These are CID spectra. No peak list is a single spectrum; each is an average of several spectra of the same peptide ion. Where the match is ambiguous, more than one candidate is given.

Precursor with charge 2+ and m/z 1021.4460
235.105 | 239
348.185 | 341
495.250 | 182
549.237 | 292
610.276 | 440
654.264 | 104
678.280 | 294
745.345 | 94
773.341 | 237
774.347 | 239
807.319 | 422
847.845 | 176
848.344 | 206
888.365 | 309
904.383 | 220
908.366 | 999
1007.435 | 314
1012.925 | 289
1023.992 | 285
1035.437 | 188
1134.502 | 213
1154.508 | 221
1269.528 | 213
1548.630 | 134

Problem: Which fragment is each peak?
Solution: 549.237 y4+ | 678.280 y5+ | 807.319 y6+ | 908.366 y7+ | 1007.435 y8+ | 1154.508 y9+ | 1269.528 y10+ | 847.845 y13++ | 904.383 y14++ | 235.105 b2+ | 348.185 b3+ | 495.250 b4+ | 610.276 b5+ | 773.341 b6+ | 888.365 b7+ | 1035.437 b8+ | 1134.502 b9+ | 745.345 a6+ | 1012.925 prec-NH3++ | 774.347 b6+ isotope | 848.344 y13++ isotope

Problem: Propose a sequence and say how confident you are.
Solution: YAIFDYDFVTEENC(cam)QK
How sure: 99%

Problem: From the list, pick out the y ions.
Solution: y4, y5, y6, y7, y8, y9, y10, y13 and y14.

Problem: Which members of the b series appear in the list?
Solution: b2, b3, b4, b5, b6, b7, b8 and b9.